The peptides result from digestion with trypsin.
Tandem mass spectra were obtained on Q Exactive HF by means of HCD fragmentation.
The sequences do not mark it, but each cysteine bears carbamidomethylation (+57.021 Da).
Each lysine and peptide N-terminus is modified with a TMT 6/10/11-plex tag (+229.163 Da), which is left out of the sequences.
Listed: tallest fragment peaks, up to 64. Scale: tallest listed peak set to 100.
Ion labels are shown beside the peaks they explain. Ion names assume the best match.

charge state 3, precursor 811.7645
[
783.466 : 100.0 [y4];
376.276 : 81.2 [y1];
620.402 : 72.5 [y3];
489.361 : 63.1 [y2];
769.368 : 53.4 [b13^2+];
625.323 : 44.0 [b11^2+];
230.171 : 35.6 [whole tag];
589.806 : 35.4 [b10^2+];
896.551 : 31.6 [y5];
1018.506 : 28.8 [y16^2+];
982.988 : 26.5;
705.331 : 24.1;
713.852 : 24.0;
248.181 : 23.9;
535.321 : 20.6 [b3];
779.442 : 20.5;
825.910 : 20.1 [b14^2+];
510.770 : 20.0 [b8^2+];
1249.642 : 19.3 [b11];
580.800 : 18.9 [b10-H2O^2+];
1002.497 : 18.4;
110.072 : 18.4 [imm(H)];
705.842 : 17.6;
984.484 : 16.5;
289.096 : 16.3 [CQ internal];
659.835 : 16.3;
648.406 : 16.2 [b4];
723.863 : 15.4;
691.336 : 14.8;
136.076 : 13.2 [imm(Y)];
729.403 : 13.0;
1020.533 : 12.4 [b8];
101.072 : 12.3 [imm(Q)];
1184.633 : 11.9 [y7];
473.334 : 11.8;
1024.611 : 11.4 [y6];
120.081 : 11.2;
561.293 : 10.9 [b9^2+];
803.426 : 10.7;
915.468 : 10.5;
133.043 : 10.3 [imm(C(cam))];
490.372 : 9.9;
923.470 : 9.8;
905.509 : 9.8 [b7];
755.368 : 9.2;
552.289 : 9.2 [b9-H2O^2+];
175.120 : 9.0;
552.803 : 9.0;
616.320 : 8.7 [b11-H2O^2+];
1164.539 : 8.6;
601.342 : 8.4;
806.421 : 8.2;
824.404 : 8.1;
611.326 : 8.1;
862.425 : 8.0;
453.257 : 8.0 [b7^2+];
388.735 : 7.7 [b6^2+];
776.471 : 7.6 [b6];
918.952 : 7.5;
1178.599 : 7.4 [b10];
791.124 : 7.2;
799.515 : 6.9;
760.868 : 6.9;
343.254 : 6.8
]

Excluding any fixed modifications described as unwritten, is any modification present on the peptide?
Nope.

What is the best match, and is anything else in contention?
PAHIGAEDTGACQLYMLK, probability 99%

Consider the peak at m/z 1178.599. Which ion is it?
m/z 1178.599 is due to b10, that is, the first 10 residues (PAHIGAEDTG), charge 1+.

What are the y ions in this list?
y1, y2, y3, y4, y5, y6, y7 and y16.

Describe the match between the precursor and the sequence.
From the calculated m/z, 811.7605, an error of +4.9 ppm follows.